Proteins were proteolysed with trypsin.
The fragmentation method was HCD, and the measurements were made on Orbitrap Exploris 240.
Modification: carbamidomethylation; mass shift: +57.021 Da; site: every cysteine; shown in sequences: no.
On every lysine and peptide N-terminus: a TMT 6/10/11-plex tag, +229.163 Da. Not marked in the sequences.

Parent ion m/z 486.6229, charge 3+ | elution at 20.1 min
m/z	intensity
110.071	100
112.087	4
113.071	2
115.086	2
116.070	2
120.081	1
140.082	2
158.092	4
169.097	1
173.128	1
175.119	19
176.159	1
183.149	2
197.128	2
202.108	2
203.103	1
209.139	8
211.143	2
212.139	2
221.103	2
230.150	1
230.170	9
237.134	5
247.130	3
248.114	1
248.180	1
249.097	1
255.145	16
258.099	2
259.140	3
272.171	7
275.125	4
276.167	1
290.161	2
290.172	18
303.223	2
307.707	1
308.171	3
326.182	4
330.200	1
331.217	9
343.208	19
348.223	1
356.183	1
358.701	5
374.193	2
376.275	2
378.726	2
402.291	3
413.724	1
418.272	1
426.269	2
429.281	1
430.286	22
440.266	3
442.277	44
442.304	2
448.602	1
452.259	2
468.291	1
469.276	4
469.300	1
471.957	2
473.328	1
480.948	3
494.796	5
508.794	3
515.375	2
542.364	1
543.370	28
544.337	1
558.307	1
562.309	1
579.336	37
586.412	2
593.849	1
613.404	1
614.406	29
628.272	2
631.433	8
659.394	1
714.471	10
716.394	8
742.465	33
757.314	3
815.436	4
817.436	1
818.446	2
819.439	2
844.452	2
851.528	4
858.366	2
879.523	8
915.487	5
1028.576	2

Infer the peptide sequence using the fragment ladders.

The neutral mass is 1456.847 Da for the 3+ precursor at m/z 486.6229.

We read the y series from the C-terminus, starting from water plus a proton (19.018):
y1 175.119: +156.101 = R
y2 272.171: +97.052 = P
y3 343.208: +71.037 = A
y4 442.277: +99.069 = V
y5 579.336: +137.059 = H
y6 716.394: +137.058 = H
y7 844.452: +128.058 = Q
y8 915.487: +71.035 = A
y9 1028.576: +113.089 = L/I
Last y -> MH+ (whole peptide): 429.28 = perhaps L/I + S, or T + V, after taking off the terminal +229.16 (order unknown)

b ions read from the N-terminal end; the starting point is a proton (1.007):
b1 331.217: +330.210 = T with the terminal +229.16
b2 430.286: +99.069 = V
b3 543.370: +113.084 = L/I
b4 614.406: +71.036 = A
b5 742.465: +128.059 = Q
b6 879.523: +137.058 = H

The peptide that matches is TVIAQHHVAPR, with a calculated mass of 1456.847 Da. These steps cannot tell L from I.

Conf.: 0.99
Matched peaks:
ion	m/z
y1 +R	175.119
y2 +P	272.171
y3 +A	343.208
y4 +V	442.277
y5 +H	579.336
y5^2+	290.172
y6 +H	716.394
y6^2+	358.701
y7 +Q	844.452
y8 +A	915.487
y9 +I	1028.576
b1 +T	331.217
b2 +V	430.286
b3 +I	543.370
b4 +A	614.406
b5 +Q	742.465
b6 +H	879.523
b6^2+	440.266
b7^2+ +H	508.794
b9^2+ +VA	593.849
y1-17	158.092
y2-17	255.145
y3-17	326.182
y5-17	562.309
a1	303.223
a2	402.291
a3	515.375
a4	586.412
a5	714.471
a6	851.528
prec-17^3+	480.948
internal AP	169.097
internal HV-28	209.139
internal HV	237.134
internal HH-28	247.130
internal HH	275.125
internal HVA	308.171
internal HHV	374.193
Imm-H	110.071
Imm-R-17	112.087
tag ion	230.170